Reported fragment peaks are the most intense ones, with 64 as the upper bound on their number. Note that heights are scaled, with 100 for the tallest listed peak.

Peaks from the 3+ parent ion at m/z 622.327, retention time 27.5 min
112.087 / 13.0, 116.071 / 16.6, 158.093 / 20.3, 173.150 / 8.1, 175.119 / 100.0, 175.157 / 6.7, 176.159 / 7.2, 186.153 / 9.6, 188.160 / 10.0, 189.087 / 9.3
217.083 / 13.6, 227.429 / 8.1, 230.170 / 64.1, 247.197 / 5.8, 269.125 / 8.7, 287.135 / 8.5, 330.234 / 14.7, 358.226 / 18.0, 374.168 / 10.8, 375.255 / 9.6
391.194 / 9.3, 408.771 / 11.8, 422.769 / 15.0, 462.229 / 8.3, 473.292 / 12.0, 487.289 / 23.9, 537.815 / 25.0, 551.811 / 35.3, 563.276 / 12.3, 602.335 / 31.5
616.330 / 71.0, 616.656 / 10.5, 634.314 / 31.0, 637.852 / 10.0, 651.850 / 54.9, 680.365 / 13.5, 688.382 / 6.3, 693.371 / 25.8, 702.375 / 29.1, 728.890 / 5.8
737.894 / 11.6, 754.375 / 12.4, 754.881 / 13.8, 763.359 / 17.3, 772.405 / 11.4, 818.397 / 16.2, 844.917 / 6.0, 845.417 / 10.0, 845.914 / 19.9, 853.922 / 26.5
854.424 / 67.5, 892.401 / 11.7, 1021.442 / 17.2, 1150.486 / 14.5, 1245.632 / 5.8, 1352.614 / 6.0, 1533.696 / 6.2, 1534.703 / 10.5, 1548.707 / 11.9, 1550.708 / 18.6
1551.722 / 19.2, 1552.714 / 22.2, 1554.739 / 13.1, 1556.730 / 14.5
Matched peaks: R-NH3 immonium at 112.087, y1-NH3+ at 158.093, y1+ at 175.119, int. SE-CO at 189.087, int. SE at 217.083, tag ion at 230.170, y2-NH3+ at 287.135, a1+ at 330.234, b1+ at 358.226, y3-NH3+ at 374.168, y3+ at 391.194, b3++ at 422.769, y4+ at 462.229, b4++ at 487.289, b5++ at 551.811, y5+ at 563.276, b6++ at 616.330, p-NH3+++ at 616.656, y6+ at 634.314, b7++ at 651.850, b8-H2O++ at 693.371, b8++ at 702.375, b9-H2O++ at 728.890, b9++ at 737.894, y11++ at 754.375, y11++ isotope at 754.881, y7+ at 763.359, b10-H2O++ at 772.405, y8+ at 892.401, y9+ at 1021.442, y10+ at 1150.486
Possible sequences:
- (+229.16)-QK(+229.16)EEEEATASER, secure
Mods: a TMT 6/10/11-plex tag on the N-terminus and a TMT 6/10/11-plex tag on K2
Molecular formula: C71[13C]8H131N19[15N]2O30
Calculated monoisotopic mass: 1863.9580 Da
Bonds covered: 10 of 11
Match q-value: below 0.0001
Protein: G patch domain-containing protein 4 (GPATCH4, Q5T3I0)
Residues the ladder does not order: S10-E11

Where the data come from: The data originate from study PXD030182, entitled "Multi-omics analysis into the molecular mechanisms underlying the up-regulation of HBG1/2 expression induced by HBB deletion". Organism of origin: Homo sapiens. Experimental condition: strain: HUDEP2; material: cells; mixed conditions: wild type and HBB knockout. Enzyme: trypsin. The spectra come from LTQ Orbitrap, and fragmentation was by HCD.